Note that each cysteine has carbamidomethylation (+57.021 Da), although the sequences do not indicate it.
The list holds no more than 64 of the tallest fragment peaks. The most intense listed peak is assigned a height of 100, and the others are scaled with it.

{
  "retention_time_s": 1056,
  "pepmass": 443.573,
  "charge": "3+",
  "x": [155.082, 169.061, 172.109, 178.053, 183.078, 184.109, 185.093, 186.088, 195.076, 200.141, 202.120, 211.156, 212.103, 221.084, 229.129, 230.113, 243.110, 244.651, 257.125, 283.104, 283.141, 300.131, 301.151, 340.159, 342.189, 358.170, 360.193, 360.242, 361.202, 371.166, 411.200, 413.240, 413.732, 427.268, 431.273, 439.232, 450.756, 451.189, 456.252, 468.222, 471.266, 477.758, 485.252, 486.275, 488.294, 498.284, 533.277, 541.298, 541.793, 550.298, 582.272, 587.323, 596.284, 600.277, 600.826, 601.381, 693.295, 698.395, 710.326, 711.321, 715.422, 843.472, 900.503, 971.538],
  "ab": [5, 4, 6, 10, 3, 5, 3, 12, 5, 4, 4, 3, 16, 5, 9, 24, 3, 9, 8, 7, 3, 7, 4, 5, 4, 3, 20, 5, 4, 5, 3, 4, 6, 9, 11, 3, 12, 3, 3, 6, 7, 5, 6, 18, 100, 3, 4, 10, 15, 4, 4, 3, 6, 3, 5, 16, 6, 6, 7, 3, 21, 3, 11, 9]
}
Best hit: GATQAGQNIGAGRK
Match confidence: near certain
Also possible: none in contention
Intensity explained: 71%
Bonds covered: 9 of 13
Order not fixed by the main ion series: G1-A2, A11-K14
Explained peaks:
m/z 488.294: y5
m/z 230.113: b3
m/z 715.422: y7
m/z 486.275: y10²⁺
m/z 212.103: b3-H2O
m/z 601.381: y6
m/z 541.793: y11-NH3²⁺
m/z 450.756: y9²⁺
m/z 186.088: int(GQ)
m/z 431.273: y4
m/z 900.503: y9
m/z 971.538: y10
m/z 244.651: y5²⁺
m/z 257.125: int(QAG)
m/z 300.131: int(GQN)
m/z 710.326: b8-H2O
m/z 471.266: y5-NH3
m/z 698.395: y7-NH3
m/z 413.732: y8-NH3²⁺
m/z 468.222: b6-H2O
m/z 596.284: b7-H2O
m/z 172.109: y3-NH3²⁺
m/z 477.758: y10-NH3²⁺
m/z 340.159: b4-H2O
m/z 371.166: int(AGQN)
m/z 600.826: y12²⁺
m/z 301.151: int(ATQ)
m/z 342.189: int(GAGR)
m/z 202.120: a3
m/z 550.298: y11²⁺
m/z 283.141: int(ATQ-H2O)
m/z 843.472: y8
m/z 411.200: b5-H2O
m/z 358.170: b4
m/z 243.110: int(QN)

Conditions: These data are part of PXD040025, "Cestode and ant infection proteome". Sample organism: Temnothorax nylanderi. The study asks how the cestode Anomotaenia brevis changes its ant intermediate host Temnothorax nylanderi, which lives longer and changes behaviour and colour when infected. Haemolymph proteomes of infected ants and uninfected ants were compared to find parasite-secreted proteins and shifts in host proteins. Protease for the digest: trypsin. The mass spectrometer used was Q Exactive HF, with HCD as the fragmentation method.